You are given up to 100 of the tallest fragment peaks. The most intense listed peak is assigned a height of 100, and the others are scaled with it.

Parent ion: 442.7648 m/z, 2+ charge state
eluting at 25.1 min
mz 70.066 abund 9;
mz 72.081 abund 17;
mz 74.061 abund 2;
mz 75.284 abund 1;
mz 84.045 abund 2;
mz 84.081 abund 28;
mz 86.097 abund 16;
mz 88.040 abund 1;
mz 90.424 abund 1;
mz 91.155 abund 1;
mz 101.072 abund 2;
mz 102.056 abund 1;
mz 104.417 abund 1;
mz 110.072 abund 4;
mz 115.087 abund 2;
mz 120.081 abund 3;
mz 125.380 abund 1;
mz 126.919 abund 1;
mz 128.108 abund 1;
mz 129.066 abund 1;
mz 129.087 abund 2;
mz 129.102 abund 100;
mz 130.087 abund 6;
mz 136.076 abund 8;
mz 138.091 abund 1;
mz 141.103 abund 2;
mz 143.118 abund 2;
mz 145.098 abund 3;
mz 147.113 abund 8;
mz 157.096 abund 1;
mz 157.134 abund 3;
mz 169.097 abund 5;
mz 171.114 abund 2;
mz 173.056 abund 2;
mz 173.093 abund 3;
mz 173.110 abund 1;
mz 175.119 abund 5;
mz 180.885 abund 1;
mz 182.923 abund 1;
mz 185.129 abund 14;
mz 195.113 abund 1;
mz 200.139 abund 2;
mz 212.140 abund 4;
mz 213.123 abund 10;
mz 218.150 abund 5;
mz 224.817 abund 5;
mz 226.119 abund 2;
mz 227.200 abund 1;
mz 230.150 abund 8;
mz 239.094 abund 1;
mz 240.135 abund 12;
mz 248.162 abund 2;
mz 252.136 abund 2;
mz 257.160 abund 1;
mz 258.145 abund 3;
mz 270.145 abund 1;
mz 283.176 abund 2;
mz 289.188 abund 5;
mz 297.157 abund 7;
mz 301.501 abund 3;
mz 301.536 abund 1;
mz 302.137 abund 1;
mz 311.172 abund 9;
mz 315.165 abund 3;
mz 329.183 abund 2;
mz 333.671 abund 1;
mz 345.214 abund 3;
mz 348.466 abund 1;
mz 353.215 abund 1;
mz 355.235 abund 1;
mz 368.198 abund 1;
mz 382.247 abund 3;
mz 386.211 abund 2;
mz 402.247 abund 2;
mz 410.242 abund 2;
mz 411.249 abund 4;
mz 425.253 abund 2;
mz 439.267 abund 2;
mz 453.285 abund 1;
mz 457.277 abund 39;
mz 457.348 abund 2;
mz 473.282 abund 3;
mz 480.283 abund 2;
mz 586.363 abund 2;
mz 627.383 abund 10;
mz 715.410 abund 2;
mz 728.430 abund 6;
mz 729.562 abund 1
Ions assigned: 147.113 is y_1 +K | 218.150 is y_2 +A | 289.188 is y_3 +A | 457.277 is y_5 +PA | 627.383 is y_7 +GI | 728.430 is y_8 +T | 157.096 is b_1 +[+57.0215]-V | 258.145 is b_2 +T | 315.165 is b_3 +G | 130.087 is y_1-17 | 200.139 is y_2-18 | 240.135 is b_2-18 | 297.157 is b_3-18 | 410.242 is b_4-18 | 129.102 is a_1 | 230.150 is a_2 | 141.103 is int PA-28 | 143.118 is int GI-28 | 169.097 is int PA | 171.114 is int GI | 311.172 is int PAAA | 70.066 is imm P | 72.081 is imm V | 74.061 is imm T | 84.081 is imm K-17 | 86.097 is imm L/I
Interpretation: [+57.0215]-VTGIPAAAK
Confidence in the match: 0.90
Modifications: carbamidomethylation on the N-terminus | Formula: C39H69N11O12 | Precursor mass error: +2.6 ppm | Explained intensity: 68% | Bond coverage: 7 of 8 | Precursor neutral mass: 883.515 Da

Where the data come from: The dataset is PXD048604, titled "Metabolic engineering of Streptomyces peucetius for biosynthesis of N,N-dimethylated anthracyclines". Taxonomy: Streptomyces peucetius subsp. caesius. Proteins were subjected to digestion with trypsin. MS instrument: Q Exactive HF | fragmentation: HCD.